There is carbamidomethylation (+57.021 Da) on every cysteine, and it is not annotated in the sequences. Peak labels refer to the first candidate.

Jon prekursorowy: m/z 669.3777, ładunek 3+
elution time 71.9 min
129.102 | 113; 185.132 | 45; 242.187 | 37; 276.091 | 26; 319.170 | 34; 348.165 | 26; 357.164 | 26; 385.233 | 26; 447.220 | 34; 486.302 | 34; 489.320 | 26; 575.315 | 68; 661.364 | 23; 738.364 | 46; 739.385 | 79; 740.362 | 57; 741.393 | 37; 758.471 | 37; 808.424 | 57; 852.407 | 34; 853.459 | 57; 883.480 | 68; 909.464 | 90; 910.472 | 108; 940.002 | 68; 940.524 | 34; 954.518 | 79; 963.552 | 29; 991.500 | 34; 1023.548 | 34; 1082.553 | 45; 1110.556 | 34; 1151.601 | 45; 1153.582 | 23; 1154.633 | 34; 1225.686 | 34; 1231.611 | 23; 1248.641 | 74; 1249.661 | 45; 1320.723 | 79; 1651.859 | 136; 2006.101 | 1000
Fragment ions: y4 447.220 | y6 661.364 | y7 808.424 | y8 909.464 | y10 1151.601 | y11 1248.641 | y15 1651.859 | b2 242.187 | b7 758.471 | y1-H2O 129.102 | y11-NH3 1231.611
First choice: KLITSSKPEITFTLEGNK
Confidence in the match: 90%
Next best: -
Mass error: +0.9 ppm
Bond coverage: 8 of 17
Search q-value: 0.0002
Measured neutral mass: 2005.111 Da
Stretches of unproven order: K1-L2, T4-K7, E9-I10, T13-L14, E15-K18

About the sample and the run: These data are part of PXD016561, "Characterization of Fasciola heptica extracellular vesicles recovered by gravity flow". Origin (species): Fasciola hepatica. Sample conditions: material: extracellular vesicles from excretory-secretory products; time: adult stage, 5 h culture; extract: gravity flow dialysis isolation. Proteins were digested with trypsin.